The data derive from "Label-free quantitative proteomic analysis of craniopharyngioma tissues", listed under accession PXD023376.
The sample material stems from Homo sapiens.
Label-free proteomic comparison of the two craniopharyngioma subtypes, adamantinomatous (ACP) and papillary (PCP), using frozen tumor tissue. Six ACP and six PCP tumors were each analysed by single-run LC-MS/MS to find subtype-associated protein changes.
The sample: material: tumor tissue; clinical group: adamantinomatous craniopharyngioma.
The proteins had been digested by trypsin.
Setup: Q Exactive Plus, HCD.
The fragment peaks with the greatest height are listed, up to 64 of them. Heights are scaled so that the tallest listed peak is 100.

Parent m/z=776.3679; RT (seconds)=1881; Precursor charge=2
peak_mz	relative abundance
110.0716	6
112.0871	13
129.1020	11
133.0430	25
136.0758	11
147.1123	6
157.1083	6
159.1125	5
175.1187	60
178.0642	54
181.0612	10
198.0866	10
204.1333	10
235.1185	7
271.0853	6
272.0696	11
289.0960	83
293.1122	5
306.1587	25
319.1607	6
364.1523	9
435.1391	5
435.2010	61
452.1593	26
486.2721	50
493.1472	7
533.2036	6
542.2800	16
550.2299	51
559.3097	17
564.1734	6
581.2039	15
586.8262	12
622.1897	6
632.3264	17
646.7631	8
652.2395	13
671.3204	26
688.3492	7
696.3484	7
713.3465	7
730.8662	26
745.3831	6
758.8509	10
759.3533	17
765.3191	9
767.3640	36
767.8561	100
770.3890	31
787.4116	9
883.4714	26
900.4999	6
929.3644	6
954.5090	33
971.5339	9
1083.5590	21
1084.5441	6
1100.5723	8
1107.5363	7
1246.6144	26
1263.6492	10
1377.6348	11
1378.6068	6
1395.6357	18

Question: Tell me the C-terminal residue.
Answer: Arginine, symbol R.

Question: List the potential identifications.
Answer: C(+57.02)QYEALVENNRR
Chance of being right: 99%

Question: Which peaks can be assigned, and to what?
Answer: y1 175.1187; y4 559.3097; y5 688.3492; y6 787.4116; y7 900.4999; y8 971.5339; y8++ 486.2721; y9 1100.5723; y10 1263.6492; y10++ 632.3264; y11++ 696.3484; b2 289.0960; b3 452.1593; b4 581.2039; b5 652.2395; b6 765.3191; b11 1377.6348; y1-H2O 157.1083; y4-NH3 542.2800; y5-NH3 671.3204; y6-NH3 770.3890; y7-NH3 883.4714; y8-NH3 954.5090; y9-NH3 1083.5590; y10-NH3 1246.6144; b2-H2O 271.0853; b2-NH3 272.0696; b3-NH3 435.1391; b4-NH3 564.1734; a1 133.0430; p-H2O++ 767.3640; p-NH3++ 767.8561; int YE 293.1122; int YEA 364.1523; imm R-NH3 112.0871; imm Y 136.0758

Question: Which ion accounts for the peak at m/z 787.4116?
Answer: That's y6 at m/z 787.4116, in other words the last 6 residues (VENNRR), charge 1+.